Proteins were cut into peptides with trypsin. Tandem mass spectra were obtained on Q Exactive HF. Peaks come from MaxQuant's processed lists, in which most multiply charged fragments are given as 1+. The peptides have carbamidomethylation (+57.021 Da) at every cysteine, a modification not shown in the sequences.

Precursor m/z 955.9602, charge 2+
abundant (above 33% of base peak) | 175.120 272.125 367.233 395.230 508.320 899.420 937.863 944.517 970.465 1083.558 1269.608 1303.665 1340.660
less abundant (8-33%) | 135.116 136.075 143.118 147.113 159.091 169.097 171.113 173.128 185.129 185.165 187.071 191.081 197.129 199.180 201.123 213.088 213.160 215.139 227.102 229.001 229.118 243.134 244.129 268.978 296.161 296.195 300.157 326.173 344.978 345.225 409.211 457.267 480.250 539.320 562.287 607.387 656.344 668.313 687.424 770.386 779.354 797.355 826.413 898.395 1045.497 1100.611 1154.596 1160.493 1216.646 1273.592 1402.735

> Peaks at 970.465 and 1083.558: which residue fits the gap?
Difference 113.093, in line with leucine or isoleucine (L/I) (residue mass 113.084).

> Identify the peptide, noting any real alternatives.
DGVGELADAIAENFGSFAK - 0.99

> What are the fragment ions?
147.113: y1
201.123: y2-NH3
244.129: a3
272.125: b3
300.157: GEL internal
656.344: y6
770.386: y7
899.420: y8
970.465: y9
1083.558: y10
1154.596: y11
1269.608: y12
1340.660: y13

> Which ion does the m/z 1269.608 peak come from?
The peak at m/z 1269.608 is y12: the last 12 residues (DAIAENFGSFAK), charge 1+.

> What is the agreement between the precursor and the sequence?
The computed m/z is 955.9602; the error is therefore 0.0 ppm.